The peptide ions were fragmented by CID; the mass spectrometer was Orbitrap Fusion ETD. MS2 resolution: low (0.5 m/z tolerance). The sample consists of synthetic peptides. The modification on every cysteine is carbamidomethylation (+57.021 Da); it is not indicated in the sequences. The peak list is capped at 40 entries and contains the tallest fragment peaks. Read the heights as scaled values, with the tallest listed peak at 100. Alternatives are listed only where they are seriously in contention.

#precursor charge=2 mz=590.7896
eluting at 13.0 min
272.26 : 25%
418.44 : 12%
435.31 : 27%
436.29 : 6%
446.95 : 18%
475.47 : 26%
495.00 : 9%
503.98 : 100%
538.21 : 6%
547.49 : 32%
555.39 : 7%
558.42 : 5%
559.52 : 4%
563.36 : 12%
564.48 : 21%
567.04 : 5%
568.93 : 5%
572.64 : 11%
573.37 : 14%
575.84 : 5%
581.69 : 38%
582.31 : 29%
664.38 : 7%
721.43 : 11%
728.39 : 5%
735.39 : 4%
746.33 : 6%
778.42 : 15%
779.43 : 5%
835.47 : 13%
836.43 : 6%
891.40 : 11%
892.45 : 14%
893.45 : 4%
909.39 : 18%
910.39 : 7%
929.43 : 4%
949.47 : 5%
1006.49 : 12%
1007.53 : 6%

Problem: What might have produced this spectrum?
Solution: SSGGGGGGTKYPR
Confidence in the match: 99%

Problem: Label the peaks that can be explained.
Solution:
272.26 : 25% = y2
418.44 : 12% = y8 2+
435.31 : 27% = y3
436.29 : 6% = y3 isotope
446.95 : 18% = y9 2+
475.47 : 26% = y10 2+
495.00 : 9% = n/a
503.98 : 100% = y11 2+ or b12 2+
538.21 : 6% = n/a
547.49 : 32% = y12 2+
555.39 : 7% = n/a
558.42 : 5% = n/a
559.52 : 4% = n/a
563.36 : 12% = y4
564.48 : 21% = n/a
567.04 : 5% = n/a
568.93 : 5% = n/a
572.64 : 11% = n/a
573.37 : 14% = n/a
575.84 : 5% = n/a
581.69 : 38% = parent-H2O 2+
582.31 : 29% = n/a
664.38 : 7% = y5
721.43 : 11% = y6
728.39 : 5% = b10-H2O
735.39 : 4% = n/a
746.33 : 6% = b10
778.42 : 15% = y7
779.43 : 5% = y7 isotope
835.47 : 13% = y8
836.43 : 6% = y8 isotope
891.40 : 11% = b11-H2O
892.45 : 14% = y9
893.45 : 4% = y9 isotope
909.39 : 18% = b11
910.39 : 7% = b11 isotope
929.43 : 4% = n/a
949.47 : 5% = y10
1006.49 : 12% = y11 or b12
1007.53 : 6% = n/a

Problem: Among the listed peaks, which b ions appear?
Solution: b10 and b11.

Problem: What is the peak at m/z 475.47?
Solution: The identity of the m/z 475.47 peak is y10 2+: the last 10 residues (GGGGGTKYPR), charge 2+.